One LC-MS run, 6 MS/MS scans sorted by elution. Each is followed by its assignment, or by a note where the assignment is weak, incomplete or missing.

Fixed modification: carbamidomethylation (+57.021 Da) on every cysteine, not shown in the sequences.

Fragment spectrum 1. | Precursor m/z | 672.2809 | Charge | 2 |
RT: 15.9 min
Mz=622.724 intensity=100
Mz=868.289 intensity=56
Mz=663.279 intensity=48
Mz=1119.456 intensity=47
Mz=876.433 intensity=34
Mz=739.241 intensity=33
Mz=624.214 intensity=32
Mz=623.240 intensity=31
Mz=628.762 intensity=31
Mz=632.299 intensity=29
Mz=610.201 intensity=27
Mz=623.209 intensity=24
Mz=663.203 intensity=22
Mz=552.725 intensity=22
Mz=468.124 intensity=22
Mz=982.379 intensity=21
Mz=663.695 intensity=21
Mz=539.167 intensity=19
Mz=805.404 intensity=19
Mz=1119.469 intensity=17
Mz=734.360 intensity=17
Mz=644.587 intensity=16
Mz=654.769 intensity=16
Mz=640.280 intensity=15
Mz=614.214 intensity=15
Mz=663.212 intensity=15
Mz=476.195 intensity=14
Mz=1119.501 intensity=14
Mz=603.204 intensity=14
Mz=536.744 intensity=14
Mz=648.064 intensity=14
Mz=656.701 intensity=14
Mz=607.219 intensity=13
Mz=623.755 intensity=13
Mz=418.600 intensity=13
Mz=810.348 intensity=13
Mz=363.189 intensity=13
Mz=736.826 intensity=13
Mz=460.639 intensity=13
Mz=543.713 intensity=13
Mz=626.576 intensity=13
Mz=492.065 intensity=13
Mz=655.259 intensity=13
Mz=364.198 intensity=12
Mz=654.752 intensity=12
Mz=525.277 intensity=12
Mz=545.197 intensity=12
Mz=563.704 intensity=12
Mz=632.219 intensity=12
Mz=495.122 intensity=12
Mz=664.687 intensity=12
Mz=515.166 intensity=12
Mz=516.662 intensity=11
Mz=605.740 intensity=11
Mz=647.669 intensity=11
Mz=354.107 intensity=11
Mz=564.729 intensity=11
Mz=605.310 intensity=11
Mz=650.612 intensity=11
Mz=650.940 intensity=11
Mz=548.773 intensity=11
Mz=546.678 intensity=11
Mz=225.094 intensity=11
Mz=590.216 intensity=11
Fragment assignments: y3 = 363.189; y5 = 605.310; y6 = 734.360; y7 = 805.404; y8 = 876.433; y9 = 1119.456; y10++ = 628.762; b3 = 468.124; b4 = 539.167; b5 = 610.201; b6 = 739.241; b7 = 868.289; b10-H2O++ = 590.216; parent-H2O++ = 663.279
Sequences that fit: {"SHY[+79.9663]AAEEISEK": "firm, 99%"}
PTMs: phosphorylation on Y3
Mass error: +2.2 ppm
Cleavages seen: 8 of 10

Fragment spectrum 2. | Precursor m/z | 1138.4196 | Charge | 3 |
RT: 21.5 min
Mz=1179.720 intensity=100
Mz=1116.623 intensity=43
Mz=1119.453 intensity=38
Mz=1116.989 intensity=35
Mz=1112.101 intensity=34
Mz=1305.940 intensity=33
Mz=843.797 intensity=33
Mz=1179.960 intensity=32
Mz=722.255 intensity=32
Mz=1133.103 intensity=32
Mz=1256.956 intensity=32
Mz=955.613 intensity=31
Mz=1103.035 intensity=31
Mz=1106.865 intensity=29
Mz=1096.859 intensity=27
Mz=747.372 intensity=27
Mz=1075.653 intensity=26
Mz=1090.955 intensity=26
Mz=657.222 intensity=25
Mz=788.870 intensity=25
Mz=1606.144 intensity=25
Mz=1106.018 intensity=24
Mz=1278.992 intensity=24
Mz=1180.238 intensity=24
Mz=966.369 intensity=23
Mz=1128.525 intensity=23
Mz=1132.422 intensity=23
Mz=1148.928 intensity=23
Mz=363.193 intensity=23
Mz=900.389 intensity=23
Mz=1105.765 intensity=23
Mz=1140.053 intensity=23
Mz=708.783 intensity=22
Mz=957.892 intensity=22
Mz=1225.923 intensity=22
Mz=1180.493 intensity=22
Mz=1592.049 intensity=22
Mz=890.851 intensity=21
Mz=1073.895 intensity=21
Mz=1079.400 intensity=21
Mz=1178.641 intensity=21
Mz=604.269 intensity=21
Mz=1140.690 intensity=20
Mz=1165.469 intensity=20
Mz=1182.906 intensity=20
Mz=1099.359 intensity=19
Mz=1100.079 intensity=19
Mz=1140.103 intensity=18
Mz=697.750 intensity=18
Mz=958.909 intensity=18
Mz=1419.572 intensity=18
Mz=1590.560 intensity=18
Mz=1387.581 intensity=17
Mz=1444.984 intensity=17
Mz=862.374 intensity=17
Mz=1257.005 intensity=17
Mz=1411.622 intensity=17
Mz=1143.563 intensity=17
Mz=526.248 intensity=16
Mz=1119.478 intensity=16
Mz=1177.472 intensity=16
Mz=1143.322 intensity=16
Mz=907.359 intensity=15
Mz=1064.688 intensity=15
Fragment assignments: -
Sequences that fit: no confident match

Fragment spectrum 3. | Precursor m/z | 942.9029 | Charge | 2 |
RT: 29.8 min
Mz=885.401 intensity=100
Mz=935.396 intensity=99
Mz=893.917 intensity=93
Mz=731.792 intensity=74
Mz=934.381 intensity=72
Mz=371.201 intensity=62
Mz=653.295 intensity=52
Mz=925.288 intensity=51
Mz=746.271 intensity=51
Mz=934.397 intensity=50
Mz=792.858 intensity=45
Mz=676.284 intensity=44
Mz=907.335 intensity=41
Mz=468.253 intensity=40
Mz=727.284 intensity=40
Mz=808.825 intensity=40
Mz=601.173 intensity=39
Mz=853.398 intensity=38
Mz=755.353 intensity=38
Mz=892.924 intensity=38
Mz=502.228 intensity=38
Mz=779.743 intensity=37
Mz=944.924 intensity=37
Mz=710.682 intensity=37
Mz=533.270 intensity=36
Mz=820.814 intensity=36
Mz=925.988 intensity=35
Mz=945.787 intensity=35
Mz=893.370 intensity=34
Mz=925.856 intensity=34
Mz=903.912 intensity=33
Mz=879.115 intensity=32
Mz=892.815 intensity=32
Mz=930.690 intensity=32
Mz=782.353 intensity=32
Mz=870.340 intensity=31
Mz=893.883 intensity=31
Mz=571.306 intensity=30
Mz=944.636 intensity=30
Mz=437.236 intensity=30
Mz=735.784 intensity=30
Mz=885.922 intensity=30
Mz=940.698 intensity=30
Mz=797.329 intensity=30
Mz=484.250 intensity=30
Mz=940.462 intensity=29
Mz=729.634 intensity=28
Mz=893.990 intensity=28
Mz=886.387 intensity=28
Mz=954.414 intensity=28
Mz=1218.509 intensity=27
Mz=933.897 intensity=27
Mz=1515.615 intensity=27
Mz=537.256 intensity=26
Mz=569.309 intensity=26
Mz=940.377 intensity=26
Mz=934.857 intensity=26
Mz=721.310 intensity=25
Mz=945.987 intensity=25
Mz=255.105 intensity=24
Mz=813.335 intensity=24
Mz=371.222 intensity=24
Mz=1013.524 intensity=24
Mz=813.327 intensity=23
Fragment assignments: y4 = 537.256; y6 = 782.353; y13++ = 885.401; b3 = 371.201; b4 = 468.253; b5 = 569.309; b7 = 940.377; b11++ = 731.792; b2-NH3 = 255.105; parent-H3PO4++ = 893.917; parent-H2O++ = 933.897; parent-NH3++ = 934.397
Sequences that fit: {"DRVPTY[+79.9663]QYNMNFEK": "tentative, 50%", "DRVPT[+79.9663]YQYNMNFEK": "tentative, 45%"}
The fragments leave the site open.

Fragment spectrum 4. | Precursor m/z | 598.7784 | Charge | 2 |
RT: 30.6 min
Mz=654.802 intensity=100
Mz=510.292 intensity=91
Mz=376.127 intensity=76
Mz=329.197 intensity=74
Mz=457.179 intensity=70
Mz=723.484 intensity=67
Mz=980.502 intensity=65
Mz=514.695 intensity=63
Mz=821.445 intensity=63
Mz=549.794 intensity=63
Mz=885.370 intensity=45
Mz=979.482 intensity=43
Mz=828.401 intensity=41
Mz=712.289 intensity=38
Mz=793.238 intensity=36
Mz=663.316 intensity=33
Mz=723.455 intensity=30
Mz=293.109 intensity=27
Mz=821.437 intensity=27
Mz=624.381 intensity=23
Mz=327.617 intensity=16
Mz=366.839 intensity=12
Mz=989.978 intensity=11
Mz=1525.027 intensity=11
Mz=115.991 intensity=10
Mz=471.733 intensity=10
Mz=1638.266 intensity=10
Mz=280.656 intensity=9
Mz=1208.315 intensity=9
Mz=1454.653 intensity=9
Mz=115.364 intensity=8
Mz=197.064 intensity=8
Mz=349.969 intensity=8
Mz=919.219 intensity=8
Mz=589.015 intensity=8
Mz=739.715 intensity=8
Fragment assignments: y3 = 329.197; y7 = 821.437; y9 = 979.482; b4 = 376.127; y6-H3PO4 = 624.381; y7-H3PO4 = 723.455; b5-H2O = 457.179; parent-H3PO4++ = 549.794
Sequences that fit: {"GCGTVLLS[+79.9663]GPR": "good, 90%"}
PTMs: phosphorylation on S8
Mass error: +0.2 ppm
Cleavages seen: 3 of 10

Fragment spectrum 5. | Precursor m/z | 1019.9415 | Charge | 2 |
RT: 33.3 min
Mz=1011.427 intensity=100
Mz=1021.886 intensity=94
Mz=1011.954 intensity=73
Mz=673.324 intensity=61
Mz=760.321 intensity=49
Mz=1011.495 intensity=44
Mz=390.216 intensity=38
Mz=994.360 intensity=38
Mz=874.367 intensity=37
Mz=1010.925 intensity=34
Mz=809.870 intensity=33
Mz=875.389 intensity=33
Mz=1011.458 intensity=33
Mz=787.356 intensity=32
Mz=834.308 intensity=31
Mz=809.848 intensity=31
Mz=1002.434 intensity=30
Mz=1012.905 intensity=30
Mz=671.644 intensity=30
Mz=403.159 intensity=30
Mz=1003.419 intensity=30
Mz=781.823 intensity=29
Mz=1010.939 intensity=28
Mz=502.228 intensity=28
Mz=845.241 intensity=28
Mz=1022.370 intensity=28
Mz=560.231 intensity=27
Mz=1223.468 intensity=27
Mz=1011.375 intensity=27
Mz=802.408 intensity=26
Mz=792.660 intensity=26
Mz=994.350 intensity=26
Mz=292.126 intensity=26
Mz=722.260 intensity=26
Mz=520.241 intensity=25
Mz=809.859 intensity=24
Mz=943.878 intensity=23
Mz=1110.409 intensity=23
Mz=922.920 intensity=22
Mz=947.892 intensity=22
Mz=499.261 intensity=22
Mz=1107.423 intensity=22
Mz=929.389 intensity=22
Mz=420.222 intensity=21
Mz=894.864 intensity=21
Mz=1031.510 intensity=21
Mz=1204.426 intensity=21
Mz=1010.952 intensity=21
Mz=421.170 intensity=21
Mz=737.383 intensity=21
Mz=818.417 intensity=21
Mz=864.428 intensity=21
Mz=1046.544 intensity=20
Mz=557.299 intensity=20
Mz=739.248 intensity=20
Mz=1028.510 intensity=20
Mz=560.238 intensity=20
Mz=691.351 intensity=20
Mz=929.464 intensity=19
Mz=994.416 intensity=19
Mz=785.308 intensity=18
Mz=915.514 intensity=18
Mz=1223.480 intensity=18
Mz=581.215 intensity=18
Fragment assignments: y6 = 834.308; y7 = 994.350; y8 = 1107.423; y12++ = 760.321; y13++ = 809.859; y14++ = 874.367; b2 = 292.126; b3 = 421.170; b4 = 520.241; b7 = 818.417; y9-NH3 = 1204.426; b3-H2O = 403.159; b4-H2O = 502.228; b5-NH3 = 560.238; b6-NH3 = 673.324; b9-NH3 = 1028.510; parent-H2O++ = 1010.939; parent-NH3++ = 1011.427
Sequences that fit: {"QYEVGLQNLCNSYQS[+79.9663]R": "tentative, 45%", "QYEVGLQNLCNS[+79.9663]YQSR": "speculative, 30%", "QYEVGLQNLCNSY[+79.9663]QSR": "speculative, 15%"}
The fragments leave the site open.

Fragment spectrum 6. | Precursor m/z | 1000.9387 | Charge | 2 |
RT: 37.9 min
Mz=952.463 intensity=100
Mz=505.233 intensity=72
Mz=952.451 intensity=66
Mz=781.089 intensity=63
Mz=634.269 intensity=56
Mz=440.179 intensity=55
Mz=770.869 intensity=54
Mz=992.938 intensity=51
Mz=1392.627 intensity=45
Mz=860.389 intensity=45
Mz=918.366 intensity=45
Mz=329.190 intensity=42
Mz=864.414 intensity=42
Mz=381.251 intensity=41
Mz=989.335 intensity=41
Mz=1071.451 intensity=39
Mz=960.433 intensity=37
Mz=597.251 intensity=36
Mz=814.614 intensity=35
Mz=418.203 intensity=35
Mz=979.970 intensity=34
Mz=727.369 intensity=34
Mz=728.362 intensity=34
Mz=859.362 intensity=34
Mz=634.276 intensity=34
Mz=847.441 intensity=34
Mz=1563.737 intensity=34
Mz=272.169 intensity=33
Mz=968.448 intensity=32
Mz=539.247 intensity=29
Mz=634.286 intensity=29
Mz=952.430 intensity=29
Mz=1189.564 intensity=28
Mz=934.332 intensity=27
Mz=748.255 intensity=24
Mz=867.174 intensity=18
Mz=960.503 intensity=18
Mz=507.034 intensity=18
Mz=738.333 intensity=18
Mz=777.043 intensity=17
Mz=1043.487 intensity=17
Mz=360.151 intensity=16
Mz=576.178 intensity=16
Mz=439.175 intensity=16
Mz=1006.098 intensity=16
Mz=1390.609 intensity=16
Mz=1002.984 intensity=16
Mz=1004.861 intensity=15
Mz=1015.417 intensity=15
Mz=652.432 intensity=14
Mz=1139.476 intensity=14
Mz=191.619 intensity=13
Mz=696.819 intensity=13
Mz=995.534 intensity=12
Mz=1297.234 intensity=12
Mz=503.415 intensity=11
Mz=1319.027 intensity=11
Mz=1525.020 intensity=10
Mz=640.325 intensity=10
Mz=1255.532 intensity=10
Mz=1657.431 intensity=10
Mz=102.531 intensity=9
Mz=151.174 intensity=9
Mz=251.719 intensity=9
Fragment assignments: y3 = 418.203; y4 = 505.233; y5 = 634.276; b10 = 1139.476
Sequences that fit: {"VDSLVS[+79.9663]LSEEDLESDQR": "tentative, 40%", "VDS[+79.9663]LVSLSEEDLESDQR": "speculative, 35%", "VDSLVSLS[+79.9663]EEDLESDQR": "speculative, 15%"}
The fragments leave the site open.

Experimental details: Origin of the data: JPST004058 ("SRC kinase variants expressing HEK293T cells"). Sample origin: Homo sapiens. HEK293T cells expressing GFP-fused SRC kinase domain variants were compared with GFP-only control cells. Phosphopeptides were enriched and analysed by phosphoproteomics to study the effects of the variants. Recorded for this sample: strain: HEK293T; material: cell lysate; extract: TiO2 phosphopeptide enrichment. The proteins underwent trypsin digestion.